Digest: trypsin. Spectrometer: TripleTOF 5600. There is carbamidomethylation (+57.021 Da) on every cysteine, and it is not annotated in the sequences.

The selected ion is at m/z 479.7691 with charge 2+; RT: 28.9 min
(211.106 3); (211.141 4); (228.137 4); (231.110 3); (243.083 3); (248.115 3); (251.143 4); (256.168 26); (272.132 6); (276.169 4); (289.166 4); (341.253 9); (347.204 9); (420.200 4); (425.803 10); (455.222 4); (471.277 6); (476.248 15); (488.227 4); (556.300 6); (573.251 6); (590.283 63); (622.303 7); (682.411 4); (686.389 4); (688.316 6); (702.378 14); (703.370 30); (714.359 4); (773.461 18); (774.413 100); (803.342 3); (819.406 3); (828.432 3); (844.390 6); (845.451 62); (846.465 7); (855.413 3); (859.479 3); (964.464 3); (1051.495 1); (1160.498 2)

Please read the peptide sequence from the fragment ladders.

The precursor has m/z 479.7691 and charge 2+, which gives a neutral mass of 957.524 Da.

Stepping through the y ions from the C-terminus, beginning from water plus a proton (19.018):
y2 276.169: +257.151 = a gap that could be E + K, or R + T
y3 347.204: +71.035 = A
y4 476.248: +129.044 = E
y5 590.283: +114.035 = N
y6 703.370: +113.087 = L/I
y7 774.413: +71.043 = A
y8 845.451: +71.038 = A
The gap from the last y ion to the whole peptide (MH+) is 113.08, which corresponds to L/I

That gives LAALNEA(257.151 Da); these steps do not settle the rest. Each L may be isoleucine.

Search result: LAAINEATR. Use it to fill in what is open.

TR weighs 257.149, for the gap of 257.151.
Its calculated mass is 957.524 Da, and the precursor gives 957.524.

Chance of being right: 99%
Peak labels: y7 (774.413), y5 (590.283), y8 (845.451), y6 (703.370), b3 (256.168), y4 (476.248), y3 (347.204), int IN (228.137), y2 (276.169), y8-NH3 (828.432)